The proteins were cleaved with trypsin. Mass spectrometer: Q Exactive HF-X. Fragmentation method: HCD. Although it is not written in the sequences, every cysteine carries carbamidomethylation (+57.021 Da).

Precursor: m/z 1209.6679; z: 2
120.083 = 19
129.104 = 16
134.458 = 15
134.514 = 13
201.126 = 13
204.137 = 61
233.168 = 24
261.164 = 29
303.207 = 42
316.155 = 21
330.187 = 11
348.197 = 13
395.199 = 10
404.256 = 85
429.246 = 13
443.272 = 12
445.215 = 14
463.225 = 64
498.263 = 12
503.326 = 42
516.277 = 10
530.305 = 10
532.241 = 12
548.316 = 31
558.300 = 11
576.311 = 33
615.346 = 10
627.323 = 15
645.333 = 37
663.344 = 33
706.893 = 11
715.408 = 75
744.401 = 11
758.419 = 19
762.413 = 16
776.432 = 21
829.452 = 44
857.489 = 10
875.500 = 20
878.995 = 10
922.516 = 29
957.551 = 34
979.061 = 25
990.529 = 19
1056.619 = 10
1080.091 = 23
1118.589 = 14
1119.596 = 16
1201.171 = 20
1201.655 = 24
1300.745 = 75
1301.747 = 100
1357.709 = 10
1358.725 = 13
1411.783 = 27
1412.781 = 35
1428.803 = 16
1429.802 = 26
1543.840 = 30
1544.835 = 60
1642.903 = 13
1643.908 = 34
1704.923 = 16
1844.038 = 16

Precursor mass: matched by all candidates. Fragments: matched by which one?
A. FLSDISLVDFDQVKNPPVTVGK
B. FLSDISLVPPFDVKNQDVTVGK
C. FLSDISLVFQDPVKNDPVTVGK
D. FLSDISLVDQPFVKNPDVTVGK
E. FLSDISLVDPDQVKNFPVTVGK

FLSDISLVDQPFVKNPDVTVGK, option D. How many b and y ions match? 15 for A, 13 for B, 17 for C, 21 for D and 15 for E.

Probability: 0.99
Peak assignments:
120.08 imm F
129.10 y1-H2O+
201.13 int(LS)
204.14 y2+
233.17 a2+
261.16 b2+
303.21 y3+
316.16 int(LSD)
330.19 b3-H2O+
348.20 b3+
404.26 y4+
445.22 b4-H2O+
463.23 b4+
503.33 y5+
548.32 a5+
558.30 b5-H2O+
576.31 b5+
645.33 b6-H2O+
663.34 b6+
715.41 y7+
758.42 b7-H2O+
776.43 b7+
829.45 y8+
857.49 b8-H2O+
875.50 b8+
957.55 y9+
990.53 b9+
1056.62 y10+
1118.59 b10+
1119.60 b10+ isotope
1300.75 y12+
1301.75 y12+ isotope
1411.78 y13-NH3+
1412.78 y13-NH3+ isotope
1428.80 y13+
1429.80 y13+ isotope
1543.84 y14+
1642.90 y15+